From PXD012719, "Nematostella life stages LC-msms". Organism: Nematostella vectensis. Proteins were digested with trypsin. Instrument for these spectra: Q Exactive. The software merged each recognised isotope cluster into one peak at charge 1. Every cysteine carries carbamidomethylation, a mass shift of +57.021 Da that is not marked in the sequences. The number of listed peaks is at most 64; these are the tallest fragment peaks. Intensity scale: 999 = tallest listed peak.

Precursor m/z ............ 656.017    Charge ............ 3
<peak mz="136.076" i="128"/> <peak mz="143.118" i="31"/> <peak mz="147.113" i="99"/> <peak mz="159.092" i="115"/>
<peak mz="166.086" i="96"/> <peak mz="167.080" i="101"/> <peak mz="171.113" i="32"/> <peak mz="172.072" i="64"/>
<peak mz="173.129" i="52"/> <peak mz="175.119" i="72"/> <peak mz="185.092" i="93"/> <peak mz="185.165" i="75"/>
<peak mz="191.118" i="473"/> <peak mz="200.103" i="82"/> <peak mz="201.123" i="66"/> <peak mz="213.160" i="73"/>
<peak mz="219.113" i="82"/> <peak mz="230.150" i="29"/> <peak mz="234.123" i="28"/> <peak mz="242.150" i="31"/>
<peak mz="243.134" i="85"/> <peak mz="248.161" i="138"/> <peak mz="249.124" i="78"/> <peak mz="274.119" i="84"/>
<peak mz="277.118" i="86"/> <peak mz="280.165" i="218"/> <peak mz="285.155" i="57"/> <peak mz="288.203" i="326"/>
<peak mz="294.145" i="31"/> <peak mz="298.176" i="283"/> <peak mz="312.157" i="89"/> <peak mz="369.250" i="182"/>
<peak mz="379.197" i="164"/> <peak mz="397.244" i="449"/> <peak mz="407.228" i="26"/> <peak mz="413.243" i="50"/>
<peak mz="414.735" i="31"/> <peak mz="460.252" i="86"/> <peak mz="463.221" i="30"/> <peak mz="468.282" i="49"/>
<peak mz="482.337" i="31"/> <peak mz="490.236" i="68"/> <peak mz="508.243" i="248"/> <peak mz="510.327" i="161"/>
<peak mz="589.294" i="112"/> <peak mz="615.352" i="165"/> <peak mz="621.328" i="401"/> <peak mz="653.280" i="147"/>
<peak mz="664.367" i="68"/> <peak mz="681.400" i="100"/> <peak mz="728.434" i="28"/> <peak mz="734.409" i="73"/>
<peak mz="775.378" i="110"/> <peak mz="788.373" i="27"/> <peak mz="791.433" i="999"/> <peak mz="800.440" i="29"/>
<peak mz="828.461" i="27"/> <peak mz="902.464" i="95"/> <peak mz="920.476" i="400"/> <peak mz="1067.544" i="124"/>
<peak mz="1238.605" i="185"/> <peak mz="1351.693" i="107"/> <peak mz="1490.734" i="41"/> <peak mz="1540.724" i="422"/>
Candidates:
1) AFPSLVIGNFEGLLEMTK | 0.99
Modified residues: none
Molecular formula: C91H144N20O26S
Theoretical neutral mass: 1965.0281 Da
Protein: Cytochrome P450 (NEMVEDRAFT_v1g233531, A7SRX8)
Position in protein: 211-228
Species: Nematostella vectensis
Order not fixed by the main ion series: A1-F2, P3-V6, G8-N9
Assignments: 143.118 -> IG-CO internal, 147.113 -> y1, 167.080 -> PS-H2O internal, 171.113 -> IG internal, 172.072 -> GN internal, 173.129 -> SL-CO internal, 185.092 -> PS internal, 185.165 -> LV-CO internal, 191.118 -> a2, 201.123 -> SL internal, 213.160 -> LV internal, 219.113 -> b2, 230.150 -> y2-H2O, 243.134 -> LE internal, 248.161 -> y2, 249.124 -> FE-CO internal, 277.118 -> FE internal, 280.165 -> PSL-H2O internal, 285.155 -> IGN internal, 298.176 -> PSL internal, 379.197 -> y3, 397.244 -> PSLV internal, 490.236 -> y4-H2O, 508.243 -> y4, 510.327 -> PSLVI internal, 615.352 -> b6, 621.328 -> y5, 728.434 -> b7, 734.409 -> y6, 791.433 -> y7, 902.464 -> y8-H2O, 920.476 -> y8, 1067.544 -> y9, 1238.605 -> y11, 1351.693 -> y12